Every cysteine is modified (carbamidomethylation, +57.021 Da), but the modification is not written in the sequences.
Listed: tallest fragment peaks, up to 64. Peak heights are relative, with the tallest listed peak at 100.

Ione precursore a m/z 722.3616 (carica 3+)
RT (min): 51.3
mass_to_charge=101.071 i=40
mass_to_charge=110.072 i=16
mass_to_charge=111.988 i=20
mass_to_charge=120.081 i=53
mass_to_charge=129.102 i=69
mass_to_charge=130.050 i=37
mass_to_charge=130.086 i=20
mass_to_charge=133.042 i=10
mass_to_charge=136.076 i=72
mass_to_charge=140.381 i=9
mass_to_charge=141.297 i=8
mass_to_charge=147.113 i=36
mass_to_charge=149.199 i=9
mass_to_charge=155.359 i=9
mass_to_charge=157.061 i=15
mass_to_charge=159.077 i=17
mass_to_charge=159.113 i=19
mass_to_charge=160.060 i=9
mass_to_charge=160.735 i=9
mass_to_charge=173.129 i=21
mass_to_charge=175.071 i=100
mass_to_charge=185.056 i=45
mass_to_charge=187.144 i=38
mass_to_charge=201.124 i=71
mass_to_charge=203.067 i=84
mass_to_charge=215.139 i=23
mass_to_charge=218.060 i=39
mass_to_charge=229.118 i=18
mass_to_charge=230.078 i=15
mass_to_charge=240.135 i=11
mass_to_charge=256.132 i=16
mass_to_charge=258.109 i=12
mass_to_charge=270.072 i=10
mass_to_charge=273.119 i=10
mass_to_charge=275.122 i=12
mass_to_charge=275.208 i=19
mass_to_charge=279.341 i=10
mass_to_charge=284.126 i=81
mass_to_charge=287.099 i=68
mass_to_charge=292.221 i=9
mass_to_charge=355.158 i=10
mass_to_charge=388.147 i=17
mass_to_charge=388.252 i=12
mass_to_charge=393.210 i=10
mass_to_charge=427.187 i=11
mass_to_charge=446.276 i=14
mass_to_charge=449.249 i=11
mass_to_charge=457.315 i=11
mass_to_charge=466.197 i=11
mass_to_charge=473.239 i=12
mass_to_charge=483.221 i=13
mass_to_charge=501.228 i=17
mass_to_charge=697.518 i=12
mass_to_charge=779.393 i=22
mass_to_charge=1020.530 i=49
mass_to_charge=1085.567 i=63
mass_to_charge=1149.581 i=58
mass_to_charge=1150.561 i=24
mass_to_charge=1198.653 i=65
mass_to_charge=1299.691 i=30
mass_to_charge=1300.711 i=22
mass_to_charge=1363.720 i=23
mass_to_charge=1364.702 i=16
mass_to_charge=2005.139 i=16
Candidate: DSVTGNDLTIEQIEEM(+15.99)VKK, fairly high, 90%
Mods: oxidation on M16 | Elemental formula: C90H153N23O36S | Monoisotopic mass: 2164.0569 Da | From protein: Thioredoxin (trxA, S5ZZK6) | Neutral mass: 2164.063 Da | Order not fixed by the main ion series: D1-S2, V3-L8, T9-I10, Q12-I13, E14-V17
Explained peaks:
mass_to_charge=101.071 i=40 annotation=immonium Q
mass_to_charge=110.072 i=16 annotation=?
mass_to_charge=111.988 i=20 annotation=?
mass_to_charge=120.081 i=53 annotation=?
mass_to_charge=129.102 i=69 annotation=y1-H2O
mass_to_charge=130.050 i=37 annotation=?
mass_to_charge=130.086 i=20 annotation=y1-NH3
mass_to_charge=133.042 i=10 annotation=?
mass_to_charge=136.076 i=72 annotation=?
mass_to_charge=140.381 i=9 annotation=?
mass_to_charge=141.297 i=8 annotation=?
mass_to_charge=147.113 i=36 annotation=y1
mass_to_charge=149.199 i=9 annotation=?
mass_to_charge=155.359 i=9 annotation=?
mass_to_charge=157.061 i=15 annotation=?
mass_to_charge=159.077 i=17 annotation=?
mass_to_charge=159.113 i=19 annotation=?
mass_to_charge=160.060 i=9 annotation=?
mass_to_charge=160.735 i=9 annotation=?
mass_to_charge=173.129 i=21 annotation=?
mass_to_charge=175.071 i=100 annotation=a2
mass_to_charge=185.056 i=45 annotation=b2-H2O
mass_to_charge=187.144 i=38 annotation=?
mass_to_charge=201.124 i=71 annotation=?
mass_to_charge=203.067 i=84 annotation=b2
mass_to_charge=215.139 i=23 annotation=?
mass_to_charge=218.060 i=39 annotation=?
mass_to_charge=229.118 i=18 annotation=?
mass_to_charge=230.078 i=15 annotation=?
mass_to_charge=240.135 i=11 annotation=?
mass_to_charge=256.132 i=16 annotation=?
mass_to_charge=258.109 i=12 annotation=?
mass_to_charge=270.072 i=10 annotation=?
mass_to_charge=273.119 i=10 annotation=internal TGN
mass_to_charge=275.122 i=12 annotation=?
mass_to_charge=275.208 i=19 annotation=y2
mass_to_charge=279.341 i=10 annotation=?
mass_to_charge=284.126 i=81 annotation=b3-H2O
mass_to_charge=287.099 i=68 annotation=internal GND
mass_to_charge=292.221 i=9 annotation=?
mass_to_charge=355.158 i=10 annotation=?
mass_to_charge=388.147 i=17 annotation=internal TGND
mass_to_charge=388.252 i=12 annotation=?
mass_to_charge=393.210 i=10 annotation=?
mass_to_charge=427.187 i=11 annotation=?
mass_to_charge=446.276 i=14 annotation=?
mass_to_charge=449.249 i=11 annotation=?
mass_to_charge=457.315 i=11 annotation=y4-CH4SO
mass_to_charge=466.197 i=11 annotation=?
mass_to_charge=473.239 i=12 annotation=?
mass_to_charge=483.221 i=13 annotation=?
mass_to_charge=501.228 i=17 annotation=?
mass_to_charge=697.518 i=12 annotation=?
mass_to_charge=779.393 i=22 annotation=y6
mass_to_charge=1020.530 i=49 annotation=y8
mass_to_charge=1085.567 i=63 annotation=?
mass_to_charge=1149.581 i=58 annotation=y9
mass_to_charge=1150.561 i=24 annotation=?
mass_to_charge=1198.653 i=65 annotation=?
mass_to_charge=1299.691 i=30 annotation=?
mass_to_charge=1300.711 i=22 annotation=?
mass_to_charge=1363.720 i=23 annotation=y11
mass_to_charge=1364.702 i=16 annotation=?
mass_to_charge=2005.139 i=16 annotation=?

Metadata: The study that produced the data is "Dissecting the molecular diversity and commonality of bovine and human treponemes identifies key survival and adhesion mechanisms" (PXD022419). Cell pellets lysed in SDS/DTT with heating and sonication, FASP digestion with trypsin, desalted; nanoLC on a 50 cm C18 column with a 90 min gradient; Q Exactive data-dependent top-10 HCD. Conditions of this sample: organism: Treponema pedis; material: cell pellet. Digestion was done with trypsin. The experiment used Q Exactive as its mass spectrometer.